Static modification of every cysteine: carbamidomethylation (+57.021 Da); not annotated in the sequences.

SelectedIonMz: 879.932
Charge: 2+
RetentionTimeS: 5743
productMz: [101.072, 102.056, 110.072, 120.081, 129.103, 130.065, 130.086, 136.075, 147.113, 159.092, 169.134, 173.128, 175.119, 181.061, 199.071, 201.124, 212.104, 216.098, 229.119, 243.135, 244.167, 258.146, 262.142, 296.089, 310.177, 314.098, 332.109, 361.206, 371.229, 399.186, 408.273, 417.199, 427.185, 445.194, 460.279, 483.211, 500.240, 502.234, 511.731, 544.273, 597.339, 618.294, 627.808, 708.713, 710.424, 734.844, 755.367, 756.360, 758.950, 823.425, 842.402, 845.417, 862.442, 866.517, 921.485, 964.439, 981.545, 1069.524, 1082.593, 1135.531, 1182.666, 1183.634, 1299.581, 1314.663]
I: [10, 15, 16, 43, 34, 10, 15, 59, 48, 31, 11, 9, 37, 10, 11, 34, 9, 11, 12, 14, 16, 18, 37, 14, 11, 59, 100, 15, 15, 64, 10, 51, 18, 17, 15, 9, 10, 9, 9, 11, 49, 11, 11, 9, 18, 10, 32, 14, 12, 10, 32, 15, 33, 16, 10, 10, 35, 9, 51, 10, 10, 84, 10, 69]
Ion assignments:
147.113 → y1 +K
262.142 → y2 +D
361.206 → y3 +V
460.279 → y4 +V
597.339 → y5 +H
710.424 → y6 +I
866.517 → y8 +GV
981.545 → y9 +N(deam)
1082.593 → y10 +T
1183.634 → y11 +T
1314.663 → y12 +M
332.109 → b3 +ESD
445.194 → b4 +I
1299.581 → b12
129.103 → y1-H2O
130.086 → y1-NH3
199.071 → b2-H2O
314.098 → b3-H2O
427.185 → b4-H2O
102.056 → a1
417.199 → a4
201.124 → internal DI-CO
229.119 → internal DI
110.072 → Imm-H
ID: ESDIMTTN(deam)GVIHVVDK (high)
Mods: deamidation on N8
Matched intensity: 55%
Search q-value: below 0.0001
Species: Homo sapiens
Neutral mass: 1757.849 Da

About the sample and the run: Sample source (organism): Homo sapiens. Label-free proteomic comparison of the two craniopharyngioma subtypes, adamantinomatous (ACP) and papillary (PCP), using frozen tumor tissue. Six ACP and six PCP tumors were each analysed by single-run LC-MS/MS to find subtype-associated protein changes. Protease for the digest: trypsin. Fragmentation was carried out by HCD, with Q Exactive Plus as the instrument.